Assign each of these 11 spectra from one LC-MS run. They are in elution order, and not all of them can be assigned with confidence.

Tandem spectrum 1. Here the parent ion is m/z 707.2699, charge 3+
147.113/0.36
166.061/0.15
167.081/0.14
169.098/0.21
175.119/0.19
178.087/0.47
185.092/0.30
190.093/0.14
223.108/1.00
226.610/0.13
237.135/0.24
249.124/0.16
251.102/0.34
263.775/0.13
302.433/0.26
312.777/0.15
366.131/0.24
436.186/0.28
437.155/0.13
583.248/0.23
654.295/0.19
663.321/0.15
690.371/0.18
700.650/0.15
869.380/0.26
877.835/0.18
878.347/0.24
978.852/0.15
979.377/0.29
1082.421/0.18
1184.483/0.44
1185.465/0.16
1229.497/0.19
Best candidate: YSDASDC(+57.02)HGE(+14.02)DSQAFC(+57.02)EK
P(correct): 60%
Alternatives: YSDASDC(+57.02)HGED(+14.02)SQAFC(+57.02)EK (25%)
Species: Homo sapiens
Annotation (first sequence):
mz,ion
147.113,y1
223.108,a2
251.102,b2
366.131,b3
436.186,y3
583.248,y4
654.295,y5
869.380,y7
877.835,y15^2+
978.852,y17^2+
1184.483,y10

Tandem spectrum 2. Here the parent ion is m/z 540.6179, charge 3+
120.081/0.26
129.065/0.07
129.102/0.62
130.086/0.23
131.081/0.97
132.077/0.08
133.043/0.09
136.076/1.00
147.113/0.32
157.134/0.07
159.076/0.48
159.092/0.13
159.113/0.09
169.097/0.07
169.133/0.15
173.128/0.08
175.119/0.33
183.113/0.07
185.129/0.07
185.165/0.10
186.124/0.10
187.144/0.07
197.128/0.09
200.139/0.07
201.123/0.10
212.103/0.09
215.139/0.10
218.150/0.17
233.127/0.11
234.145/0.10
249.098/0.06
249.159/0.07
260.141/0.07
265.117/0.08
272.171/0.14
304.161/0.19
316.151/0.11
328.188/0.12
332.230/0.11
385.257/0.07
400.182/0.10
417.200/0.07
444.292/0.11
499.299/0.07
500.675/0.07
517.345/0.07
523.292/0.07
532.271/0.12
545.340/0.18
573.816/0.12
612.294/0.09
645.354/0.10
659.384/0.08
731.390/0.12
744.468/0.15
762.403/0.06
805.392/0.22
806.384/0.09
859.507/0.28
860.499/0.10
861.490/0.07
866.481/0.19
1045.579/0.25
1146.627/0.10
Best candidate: SASDLTWDNLK(+57.02)GKK
P(correct): 55%
Alternatives: SASDLTWDNLKGK(+57.02)K (20%)
Annotation (first sequence):
mz,ion
129.102,y1-18
130.086,y1-17
131.081,a2
147.113,y1
159.076,b2
159.092,W immonium
316.151,int SDL
332.230,y3
417.200,int SDLT
517.345,y4
523.292,y8^2+
573.816,y9^2+
731.390,y12^2+
744.468,y6
859.507,y7
1045.579,y8
1146.627,y9

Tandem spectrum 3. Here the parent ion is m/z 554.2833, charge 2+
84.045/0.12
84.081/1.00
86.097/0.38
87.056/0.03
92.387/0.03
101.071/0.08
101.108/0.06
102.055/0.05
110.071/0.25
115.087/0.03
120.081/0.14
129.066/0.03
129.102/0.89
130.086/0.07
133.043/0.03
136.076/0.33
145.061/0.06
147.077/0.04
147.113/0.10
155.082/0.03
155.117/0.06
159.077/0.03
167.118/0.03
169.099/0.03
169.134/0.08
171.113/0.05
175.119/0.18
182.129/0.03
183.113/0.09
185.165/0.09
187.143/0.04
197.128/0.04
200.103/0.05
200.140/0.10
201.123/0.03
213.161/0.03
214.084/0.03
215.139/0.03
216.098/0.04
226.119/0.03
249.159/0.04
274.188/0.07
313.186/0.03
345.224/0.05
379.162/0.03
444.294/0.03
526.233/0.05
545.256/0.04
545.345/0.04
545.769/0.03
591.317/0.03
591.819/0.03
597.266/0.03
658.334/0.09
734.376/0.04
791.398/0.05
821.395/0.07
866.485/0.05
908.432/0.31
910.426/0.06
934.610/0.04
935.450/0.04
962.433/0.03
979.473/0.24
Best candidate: KASYLD(-18.01)C(+57.02)IR
P(correct): 90%
Calculated mass: 1106.5543 Da | Matched intensity: 47% | Species: Homo sapiens
Annotation:
mz,ion
84.081,K-17 immonium
86.097,L/I immonium
101.108,a1
133.043,C(cam) immonium
136.076,Y immonium
175.119,y1
182.129,b2-18
183.113,b2-17
200.140,b2
545.256,y4
545.769,prec-17^2+
658.334,y5
821.395,y6
908.432,y7
962.433,y8-17
979.473,y8

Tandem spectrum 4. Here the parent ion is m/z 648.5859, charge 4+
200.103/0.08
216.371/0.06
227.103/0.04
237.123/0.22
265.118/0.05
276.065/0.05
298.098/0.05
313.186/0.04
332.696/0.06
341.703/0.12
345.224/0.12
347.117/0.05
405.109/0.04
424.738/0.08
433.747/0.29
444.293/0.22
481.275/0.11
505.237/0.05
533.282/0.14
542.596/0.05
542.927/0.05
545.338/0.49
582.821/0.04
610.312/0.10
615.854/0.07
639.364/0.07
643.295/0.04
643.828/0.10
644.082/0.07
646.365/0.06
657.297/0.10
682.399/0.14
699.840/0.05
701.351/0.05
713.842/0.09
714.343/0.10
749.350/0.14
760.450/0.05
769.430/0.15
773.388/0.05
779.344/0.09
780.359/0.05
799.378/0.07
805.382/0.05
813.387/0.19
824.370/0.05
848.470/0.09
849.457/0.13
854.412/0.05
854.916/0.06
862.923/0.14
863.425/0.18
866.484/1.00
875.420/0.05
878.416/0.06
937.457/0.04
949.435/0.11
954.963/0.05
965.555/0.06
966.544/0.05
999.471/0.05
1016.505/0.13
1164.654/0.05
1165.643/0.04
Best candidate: (+42.01)-KPVDEYKDC(+57.02)HLAQVPSHTVVAR
P(correct): 15%
Alternatives: K(+42.01)PVDEYKDC(+57.02)HLAQVPSHTVVAR (10%); KPVDEYK(+42.01)DC(+57.02)HLAQVPSHTVVAR (10%)
Annotation (first sequence):
mz,ion
200.103,int AQ
276.065,int DC(+57.02)
298.098,int C(+57.02)H
313.186,int LAQ
332.696,y6-18^2+
341.703,y6^2+
345.224,y3
424.738,y8-18^2+
433.747,y8^2+
444.293,y4
542.927,b13^3+
545.338,y5
582.821,y11^2+
639.364,y12^2+
644.082,prec-18^4+
682.399,y6
714.343,b11^2+
769.430,y7
805.382,b13-17^2+
848.470,y8-18
849.457,y8-17
854.412,b14-18^2+
854.916,b14-17^2+
863.425,b14^2+
866.484,y8
965.555,y9
999.471,b8-18
1164.654,y11

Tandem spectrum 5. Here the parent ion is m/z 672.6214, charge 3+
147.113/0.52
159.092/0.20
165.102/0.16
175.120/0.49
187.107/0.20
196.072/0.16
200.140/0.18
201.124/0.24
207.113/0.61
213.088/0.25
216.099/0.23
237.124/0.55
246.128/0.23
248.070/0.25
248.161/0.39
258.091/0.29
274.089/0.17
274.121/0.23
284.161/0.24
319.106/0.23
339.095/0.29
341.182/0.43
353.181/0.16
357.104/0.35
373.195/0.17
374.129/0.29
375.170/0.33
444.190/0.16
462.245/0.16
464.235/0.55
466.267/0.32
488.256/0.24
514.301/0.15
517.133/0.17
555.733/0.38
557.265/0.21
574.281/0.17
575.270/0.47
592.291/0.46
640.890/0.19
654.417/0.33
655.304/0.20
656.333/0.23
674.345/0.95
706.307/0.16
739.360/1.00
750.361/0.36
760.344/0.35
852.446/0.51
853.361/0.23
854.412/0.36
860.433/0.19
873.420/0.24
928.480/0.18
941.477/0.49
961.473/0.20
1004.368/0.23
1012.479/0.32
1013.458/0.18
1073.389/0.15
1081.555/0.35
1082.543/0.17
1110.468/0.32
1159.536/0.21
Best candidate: N(-17.03)GSDC(+57.02)PDKFC(+57.02)LFQSETK
P(correct): 70%
Annotation:
mz,ion
147.113,y1
248.161,y2
339.095,b4-18
341.182,int PDK
357.104,b4
464.235,y4
517.133,b5
574.281,y5-18
575.270,y5-17
592.291,y5
739.360,y6
750.361,y12^2+
852.446,y7
1004.368,b9
1012.479,y8
1159.536,y9

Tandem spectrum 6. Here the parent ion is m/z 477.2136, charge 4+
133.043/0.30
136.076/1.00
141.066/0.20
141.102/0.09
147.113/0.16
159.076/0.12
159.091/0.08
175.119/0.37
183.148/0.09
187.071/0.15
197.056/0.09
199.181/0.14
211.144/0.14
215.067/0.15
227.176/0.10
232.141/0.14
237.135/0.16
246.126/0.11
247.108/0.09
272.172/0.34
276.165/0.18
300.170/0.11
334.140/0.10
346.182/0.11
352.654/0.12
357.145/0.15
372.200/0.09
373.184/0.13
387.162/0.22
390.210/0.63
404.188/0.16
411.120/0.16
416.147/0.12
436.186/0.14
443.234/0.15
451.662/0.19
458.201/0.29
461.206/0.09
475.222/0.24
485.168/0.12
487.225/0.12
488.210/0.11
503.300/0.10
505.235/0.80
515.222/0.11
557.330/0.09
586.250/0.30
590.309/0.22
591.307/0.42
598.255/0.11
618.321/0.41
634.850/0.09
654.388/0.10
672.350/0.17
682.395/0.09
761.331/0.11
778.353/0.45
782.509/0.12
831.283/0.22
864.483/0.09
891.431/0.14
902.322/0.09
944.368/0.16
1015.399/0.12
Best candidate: ADRDQYELLC(+57.02)LDNTR plus an aluminium ion in place of three protons (+23.958 Da), site not determined
P(correct): 90%
Species: Homo sapiens
Annotation:
mz,ion
133.043,C(cam) immonium
136.076,Y immonium
159.076,a2
175.119,y1
187.071,b2
199.181,int LL-28
227.176,int LL
276.165,y2
372.200,y3-18
373.184,y3-17
387.162,int DRD
390.210,y3
451.662,b7^2+
458.201,b4
487.225,y4-18
488.210,y4-17
505.235,y4
515.222,int DRDQ
586.250,b5
618.321,y5
761.331,y6-17
778.353,y6
891.431,y7
902.322,b7
1015.399,b8

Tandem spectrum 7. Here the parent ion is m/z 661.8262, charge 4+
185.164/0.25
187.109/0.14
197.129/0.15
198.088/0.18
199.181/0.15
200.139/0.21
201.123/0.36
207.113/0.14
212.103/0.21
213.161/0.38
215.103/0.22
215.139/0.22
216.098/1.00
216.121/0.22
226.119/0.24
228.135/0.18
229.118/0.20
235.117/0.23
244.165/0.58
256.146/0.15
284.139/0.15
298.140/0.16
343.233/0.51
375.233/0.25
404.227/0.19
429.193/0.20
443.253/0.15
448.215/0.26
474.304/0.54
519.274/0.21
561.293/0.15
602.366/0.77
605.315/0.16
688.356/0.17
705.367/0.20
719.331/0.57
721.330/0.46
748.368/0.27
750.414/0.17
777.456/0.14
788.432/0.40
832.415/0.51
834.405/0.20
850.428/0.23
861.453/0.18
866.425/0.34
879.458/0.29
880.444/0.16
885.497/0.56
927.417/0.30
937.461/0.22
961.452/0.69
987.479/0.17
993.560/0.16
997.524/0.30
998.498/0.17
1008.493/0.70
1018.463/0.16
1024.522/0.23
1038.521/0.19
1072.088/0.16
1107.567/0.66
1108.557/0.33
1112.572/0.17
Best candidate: C(+57.02)PGRVVGGC(+57.02)VAHPHSWPWQVSLR via the M+2 peak
P(correct): 90%
Calculated mass: 2641.2907 Da | Matched intensity: 17% | Species: Homo sapiens
Annotation:
mz,ion
375.233,y3
443.253,y7^2+
474.304,y4
602.366,y5
688.356,y11-17^2+
788.432,y6
850.428,y14^2+
885.497,y7
987.479,y17^2+

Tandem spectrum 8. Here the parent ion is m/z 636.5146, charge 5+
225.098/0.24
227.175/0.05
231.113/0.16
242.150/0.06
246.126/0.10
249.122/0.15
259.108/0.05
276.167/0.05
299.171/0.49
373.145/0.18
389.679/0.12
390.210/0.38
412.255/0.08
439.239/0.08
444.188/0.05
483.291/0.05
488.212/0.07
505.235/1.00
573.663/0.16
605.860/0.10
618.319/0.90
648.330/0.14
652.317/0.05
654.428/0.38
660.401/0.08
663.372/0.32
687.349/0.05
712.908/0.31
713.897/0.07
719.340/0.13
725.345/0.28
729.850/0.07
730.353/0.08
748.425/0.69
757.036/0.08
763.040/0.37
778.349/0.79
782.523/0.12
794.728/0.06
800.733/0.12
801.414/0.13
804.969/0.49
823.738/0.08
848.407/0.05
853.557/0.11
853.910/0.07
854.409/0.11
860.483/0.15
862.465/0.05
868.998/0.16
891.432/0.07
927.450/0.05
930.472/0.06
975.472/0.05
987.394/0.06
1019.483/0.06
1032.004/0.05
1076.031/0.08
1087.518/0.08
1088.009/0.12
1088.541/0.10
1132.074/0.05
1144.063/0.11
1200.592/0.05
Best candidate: HSTIFENLANK(+42.05)ADRDQYELLC(+57.02)LDNTR
P(correct): 25%
Annotation:
mz,ion
225.098,b2
276.167,y2
299.171,int NLA
389.679,y6^2+
390.210,y3
488.212,y4-17
505.235,y4
618.319,y5
778.349,y6
848.407,y13^2+
854.409,b21^3+
891.432,y7

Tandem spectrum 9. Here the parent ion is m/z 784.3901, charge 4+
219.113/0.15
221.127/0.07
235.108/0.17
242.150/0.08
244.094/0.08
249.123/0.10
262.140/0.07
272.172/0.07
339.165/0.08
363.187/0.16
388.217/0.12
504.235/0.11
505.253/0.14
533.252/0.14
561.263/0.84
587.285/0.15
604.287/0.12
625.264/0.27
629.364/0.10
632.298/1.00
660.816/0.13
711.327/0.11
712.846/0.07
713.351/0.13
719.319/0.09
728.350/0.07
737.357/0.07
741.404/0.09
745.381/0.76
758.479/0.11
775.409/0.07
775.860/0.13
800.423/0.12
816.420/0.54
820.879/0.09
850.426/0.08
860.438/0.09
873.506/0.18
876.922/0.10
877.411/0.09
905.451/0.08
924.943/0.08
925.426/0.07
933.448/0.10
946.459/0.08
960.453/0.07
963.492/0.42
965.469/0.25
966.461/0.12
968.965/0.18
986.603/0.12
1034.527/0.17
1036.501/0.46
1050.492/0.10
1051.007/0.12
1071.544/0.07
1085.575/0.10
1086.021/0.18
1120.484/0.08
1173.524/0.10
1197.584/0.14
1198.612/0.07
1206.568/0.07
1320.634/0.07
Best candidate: TAQEGDHGSHVYTK(+58.01)ALLAYAFALAGNQDK
P(correct): 35%
Annotation:
mz,ion
219.113,int AF
235.108,int AY
242.150,int LAG
244.094,int QD
262.140,y2
504.235,y4
561.263,y5
632.298,y6
728.350,y7-17
745.381,y7
816.420,y8
820.879,b15^2+
877.411,b16^2+
924.943,b17-18^2+
925.426,b17-17^2+
946.459,y9-17
960.453,b18-18^2+
963.492,y9
1034.527,y10
1051.007,b19^2+
1197.584,y11
1198.612,y22^2+

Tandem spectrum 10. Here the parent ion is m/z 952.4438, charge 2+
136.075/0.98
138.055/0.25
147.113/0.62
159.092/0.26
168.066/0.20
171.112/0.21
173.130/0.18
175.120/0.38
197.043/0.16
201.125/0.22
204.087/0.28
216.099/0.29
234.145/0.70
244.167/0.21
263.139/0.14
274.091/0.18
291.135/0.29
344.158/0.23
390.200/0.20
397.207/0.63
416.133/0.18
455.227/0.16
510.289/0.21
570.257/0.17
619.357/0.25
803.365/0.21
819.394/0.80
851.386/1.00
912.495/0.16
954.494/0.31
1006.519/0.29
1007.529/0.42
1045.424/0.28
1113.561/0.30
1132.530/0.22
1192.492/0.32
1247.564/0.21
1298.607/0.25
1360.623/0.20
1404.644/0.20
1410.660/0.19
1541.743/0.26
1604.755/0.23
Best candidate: TTPPM(+15.99)LDSD(-18.01)GSFFLYSK
P(correct): 50%
Alternatives: TTPPM(+15.99)LDS(-18.01)DGSFFLYSK (15%); TTPPM(+15.99)LDSDGS(-18.01)FFLYSK (15%)
Annotation (first sequence):
mz,ion
136.075,Y immonium
147.113,y1
234.145,y2
397.207,b4
510.289,y4
570.257,int PPM(+15.99)LD
819.394,y15-64^2+
851.386,y15^2+
1132.530,y10
1247.564,y11
1360.623,y12
1604.755,y14

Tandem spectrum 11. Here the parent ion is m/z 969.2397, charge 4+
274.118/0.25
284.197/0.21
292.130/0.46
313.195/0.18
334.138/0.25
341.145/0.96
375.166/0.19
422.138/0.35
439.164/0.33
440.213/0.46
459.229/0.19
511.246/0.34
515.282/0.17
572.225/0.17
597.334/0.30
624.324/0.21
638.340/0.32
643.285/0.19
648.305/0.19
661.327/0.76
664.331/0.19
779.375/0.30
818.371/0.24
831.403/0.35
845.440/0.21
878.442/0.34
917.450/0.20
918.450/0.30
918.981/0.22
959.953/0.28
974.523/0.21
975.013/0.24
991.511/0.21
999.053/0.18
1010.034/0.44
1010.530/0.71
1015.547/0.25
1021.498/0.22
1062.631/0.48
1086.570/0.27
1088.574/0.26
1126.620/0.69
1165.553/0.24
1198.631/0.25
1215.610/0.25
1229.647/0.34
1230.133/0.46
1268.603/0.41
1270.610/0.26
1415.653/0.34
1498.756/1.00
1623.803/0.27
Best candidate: FGSTRGAGTVFDAFPDQVAIQLN(+0.98)DTHPALAIPELM(+15.99)R via the M+1 peak
P(correct): 35%
Alternatives: FGSTRGAGTVFDAFPDQVAIQ(+0.98)LNDTHPALAIPELM(+15.99)R via the M+1 peak (10%); FGSTRGAGTVFDAFPDQ(+0.98)VAIQLNDTHPALAIPELM(+15.99)R via the M+1 peak (5%)
Annotation (first sequence):
mz,ion
274.118,b3-18
284.197,int VAI
292.130,b3
334.138,int FDA
341.145,int PDQ
375.166,b4-18
440.213,int PDQV
459.229,b10-17^2+
511.246,int PDQVA
515.282,y9^2+
597.334,y5-64
661.327,y5
818.371,b9-17
845.440,y7
917.450,b10-17
918.450,b18-18^2+
975.013,y17^2+
1010.530,y18^2+
1062.631,y10-64
1126.620,y10
1230.133,y22^2+

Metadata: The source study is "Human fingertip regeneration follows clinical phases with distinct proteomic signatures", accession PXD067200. Source species: Homo sapiens. Human fingertip amputations were treated with a silicone finger cap with a reservoir from which wound fluid was collected at regular intervals during regeneration. Wound fluid proteomes were profiled by gel-based LC-MS/MS to characterize four clinically defined regeneration phases (coagulation, hypergranulation, proliferation, epithelialization). Each wound fluid sample was separated on a gel and cut into several regions that were measured separately. Wound fluid proteins separated by gel; gel regions excised, reduced, alkylated, in-gel trypsin digested; retention time peptide standards spiked; nano-LC with trap column, 90 min gradient; Q Exactive HF data-dependent acquisition, label-free. Conditions of this sample: material: wound fluid; clinical group: fingertip amputation wound; treatment: silicone finger cap. The protease here was trypsin. Acquisition was done on Q Exactive HF.